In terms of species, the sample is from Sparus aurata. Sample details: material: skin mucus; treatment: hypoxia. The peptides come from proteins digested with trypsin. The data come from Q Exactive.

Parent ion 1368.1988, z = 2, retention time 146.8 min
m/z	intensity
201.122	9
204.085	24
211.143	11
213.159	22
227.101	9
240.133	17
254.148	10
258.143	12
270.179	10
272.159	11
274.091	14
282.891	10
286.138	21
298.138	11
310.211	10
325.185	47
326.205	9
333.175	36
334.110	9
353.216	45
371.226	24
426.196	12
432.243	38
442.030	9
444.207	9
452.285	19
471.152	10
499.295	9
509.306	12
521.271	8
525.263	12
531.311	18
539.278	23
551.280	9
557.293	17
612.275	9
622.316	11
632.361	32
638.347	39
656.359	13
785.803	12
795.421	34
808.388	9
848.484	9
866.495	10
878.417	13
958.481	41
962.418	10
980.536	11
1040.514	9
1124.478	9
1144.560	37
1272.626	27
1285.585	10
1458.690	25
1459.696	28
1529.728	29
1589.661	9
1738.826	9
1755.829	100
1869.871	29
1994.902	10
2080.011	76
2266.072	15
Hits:
1. VLGTVGEPINPEAWQWYYTVVGEK - 0.90
Modified residues: none
Formula: C129H187N29O37
Calculated mass: 2734.3643 Da
Cleavages seen: 17 of 23
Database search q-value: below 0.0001
Protein's organism: Sparus aurata
Neutral mass: 2734.383 Da
Fragment ions:
mz,ion
333.175,y3
432.243,y4
531.311,y5
632.361,y6
795.421,y7
958.481,y8
1144.560,y9
1272.626,y10
1458.690,y11
1529.728,y12
1755.829,y14
878.417,y14++
1869.871,y15
2080.011,y17
1040.514,y17++
2266.072,y19
213.159,b2
270.179,b3
371.226,b4
656.359,b7
866.495,b9
980.536,b10
258.143,y2-H2O
353.216,b4-H2O
452.285,b5-H2O
509.306,b6-H2O
638.347,b7-H2O
848.484,b9-H2O
201.122,internal-TV
211.143,internal-PI
227.101,internal-EP
254.148,internal-LGT-H2O
272.159,internal-LGT
286.138,internal-VGE
298.138,internal-PEA
325.185,internal-PIN
551.280,internal-PINPE
612.275,internal-PEAWQ
622.316,internal-PINPEA
1459.696,y11 13C